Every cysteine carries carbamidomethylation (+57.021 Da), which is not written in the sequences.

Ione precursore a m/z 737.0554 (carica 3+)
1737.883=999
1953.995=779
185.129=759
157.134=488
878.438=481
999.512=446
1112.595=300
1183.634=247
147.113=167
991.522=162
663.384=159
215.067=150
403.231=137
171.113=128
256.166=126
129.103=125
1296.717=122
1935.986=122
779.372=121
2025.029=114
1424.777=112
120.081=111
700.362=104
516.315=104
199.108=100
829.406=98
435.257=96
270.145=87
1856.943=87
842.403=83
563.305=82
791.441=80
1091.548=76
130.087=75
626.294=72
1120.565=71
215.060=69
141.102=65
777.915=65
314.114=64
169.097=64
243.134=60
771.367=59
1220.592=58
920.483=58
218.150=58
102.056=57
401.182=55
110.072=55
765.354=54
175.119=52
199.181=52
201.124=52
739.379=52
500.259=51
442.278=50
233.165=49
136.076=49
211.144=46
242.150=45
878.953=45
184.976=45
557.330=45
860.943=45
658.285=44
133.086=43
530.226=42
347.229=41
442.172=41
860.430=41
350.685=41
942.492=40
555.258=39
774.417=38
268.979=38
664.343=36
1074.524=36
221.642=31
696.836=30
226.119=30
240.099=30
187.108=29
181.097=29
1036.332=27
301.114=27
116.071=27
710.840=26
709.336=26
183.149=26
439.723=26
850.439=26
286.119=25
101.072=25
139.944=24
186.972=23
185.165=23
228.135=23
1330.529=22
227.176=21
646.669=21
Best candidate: ALAPTW[Oxidation]EQLALGLEHSETVK
Estimated confidence: more likely than not, 75%
Lower-ranked matches: anything else - less likely, 25%
Precursor neutral mass: 2208.144 Da
Fragment annotation:
mz,ion
101.072,imm(Q)
102.056,imm(E)
110.072,imm(H)
129.103,y1-H2O
130.087,y1-NH3
141.102,int(AP-CO)
147.113,y1
157.134,a2
169.097,int(AP)
171.113,int(LG)
181.097,int(PT-H2O)
185.129,b2
199.108,int(PT)
201.124,int(TV)
242.150,int(QL)
243.134,int(LE)
256.166,b3
270.145,int(APT)
347.229,y3
350.685,y6 2+
401.182,int(PTW[Oxidation])
500.259,y9 2+
530.226,int(PTW[Oxidation]E)
563.305,y5
658.285,int(PTW[Oxidation]EQ)
700.362,y6
771.367,int(PTW[Oxidation]EQL)
829.406,y7
942.492,y8
999.512,y9
1112.595,y10
1183.634,y11
1296.717,y12
1424.777,y13
1737.883,y15-H2O
1856.943,y16
1935.986,y17-H2O
1953.995,y17
2025.029,y18

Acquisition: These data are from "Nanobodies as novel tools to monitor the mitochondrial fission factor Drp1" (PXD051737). Sample source (organism): Homo sapiens. Experimental condition: strain: HEK293; material: cell lysate pull-down (bound fraction); extract: nanotrap immunoprecipitation. For digestion, trypsin was used. Spectrometer: Q Exactive HF. Fragment m/z values are singly charged equivalents where a charge could be assigned, and as recorded otherwise.